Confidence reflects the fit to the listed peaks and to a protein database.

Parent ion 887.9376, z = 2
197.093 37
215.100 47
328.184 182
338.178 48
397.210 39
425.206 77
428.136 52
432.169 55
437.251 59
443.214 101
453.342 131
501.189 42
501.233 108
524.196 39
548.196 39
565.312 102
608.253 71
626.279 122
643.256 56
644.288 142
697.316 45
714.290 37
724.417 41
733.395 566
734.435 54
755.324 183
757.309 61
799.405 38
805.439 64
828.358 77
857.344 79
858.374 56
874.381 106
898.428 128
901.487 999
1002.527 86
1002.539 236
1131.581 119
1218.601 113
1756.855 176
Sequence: (+42.01)-TAIDNSETPAPAGAVYR (prob. 99%)
Mods: acetylation on the N-terminus; Molecular formula: C76H119N21O28; Monoisotopic mass: 1773.8533 Da; Matched intensity: 70%; Bonds covered: 11 of 16; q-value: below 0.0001; Taxon: Caulobacter vibrioides; Residues whose order the peaks leave open: T1-A2, P9-A10, P11-A12, G13-A14, Y16-R17
Peaks accounted for:
197.093 b2-H2O
215.100 b2
328.184 b3
338.178 y2
425.206 b4-H2O
432.169 int NSET
437.251 y3
443.214 b4
565.312 y5
626.279 b6-H2O
644.288 b6
733.395 y7
755.324 b7-H2O
857.344 b8-NH3
874.381 b8
901.487 y9
1002.539 y10
1131.581 y11
1218.601 y12

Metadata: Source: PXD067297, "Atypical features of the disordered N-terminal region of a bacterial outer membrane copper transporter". Sample: Caulobacter vibrioides NA1000. Experimental condition: strain: NA1000; medium: PYE. Proteolysis: trypsin. The mass spectrometer used for acquisition was timsTOF Pro.